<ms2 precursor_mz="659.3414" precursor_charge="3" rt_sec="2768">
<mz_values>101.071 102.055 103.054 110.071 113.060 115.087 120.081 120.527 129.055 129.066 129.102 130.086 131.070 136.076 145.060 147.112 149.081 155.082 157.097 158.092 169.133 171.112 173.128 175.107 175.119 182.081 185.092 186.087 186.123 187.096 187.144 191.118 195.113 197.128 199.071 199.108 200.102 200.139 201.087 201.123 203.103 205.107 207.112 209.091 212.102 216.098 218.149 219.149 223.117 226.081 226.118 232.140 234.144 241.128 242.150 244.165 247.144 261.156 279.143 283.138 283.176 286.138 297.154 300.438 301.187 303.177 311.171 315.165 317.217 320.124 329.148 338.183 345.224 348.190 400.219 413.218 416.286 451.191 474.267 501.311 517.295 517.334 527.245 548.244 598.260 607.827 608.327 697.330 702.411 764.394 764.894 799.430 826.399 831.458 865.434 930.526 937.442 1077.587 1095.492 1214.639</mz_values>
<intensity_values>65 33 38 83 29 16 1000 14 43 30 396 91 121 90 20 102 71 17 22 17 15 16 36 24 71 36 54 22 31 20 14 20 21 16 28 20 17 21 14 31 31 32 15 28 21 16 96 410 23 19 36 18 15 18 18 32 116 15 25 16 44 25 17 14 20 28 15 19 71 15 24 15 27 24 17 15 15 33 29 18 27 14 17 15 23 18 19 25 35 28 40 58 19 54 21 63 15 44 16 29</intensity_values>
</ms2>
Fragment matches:
147.11  y1 +K
218.15  y2 +A
317.22  y3 +V
416.29  y4 +V
517.33  y5 +T
702.41  y7 +GQ
831.46  y8 +E
930.53  y9 +V
1077.59  y10 +F
1214.64  y11 +H
607.83  y11++
764.39  y14++ +PSE
865.43  y16++ +TT
247.14  b2 +FV
348.19  b3 +T
129.10  y1-H2O
130.09  y1-NH3
200.14  y2-H2O
201.12  y2-NH3
219.15  a2
157.10  PS-CO internal
158.09  GQ-CO internal
171.11  VA internal
175.11  TT-CO internal
185.09  PS internal
186.09  GQ internal
199.11  TP internal
203.10  TT internal
286.14  TPS internal
451.19  PSEH internal
598.26  PSEHF internal
697.33  PSEHFV internal
101.07  immonium Q
102.06  immonium E
110.07  immonium H
120.08  immonium F
608.33  y11++ isotope
764.89  y14++ isotope
Top hit: FVTTPSEHFVEGQTVVAK
How sure: high
PTMs: none | Chemical formula: C90H138N22O28 | Precursor error: -1.4 ppm | Share of listed intensity explained: 66% | Bond coverage: 13 of 17 | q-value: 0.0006 | Protein: Protein RRP5 homolog (Pdcd11, Q6NS46) | Location: 765-782 | Organism: Mus musculus

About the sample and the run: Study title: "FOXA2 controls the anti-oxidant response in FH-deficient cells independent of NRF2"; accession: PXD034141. organism=Mus musculus. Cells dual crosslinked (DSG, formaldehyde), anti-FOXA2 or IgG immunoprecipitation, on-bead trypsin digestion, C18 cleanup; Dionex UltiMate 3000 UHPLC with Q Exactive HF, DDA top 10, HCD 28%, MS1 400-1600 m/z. Sample conditions: strain: Fh1fl/fl cell line; material: cells; genotype: wild type (Fh1 floxed); time: 48 hours culture; extract: RIME immunoprecipitation, on-bead tryptic digest. Proteins were cut into peptides with trypsin. Instrument used: Q Exactive HF. Fragmentation used: HCD.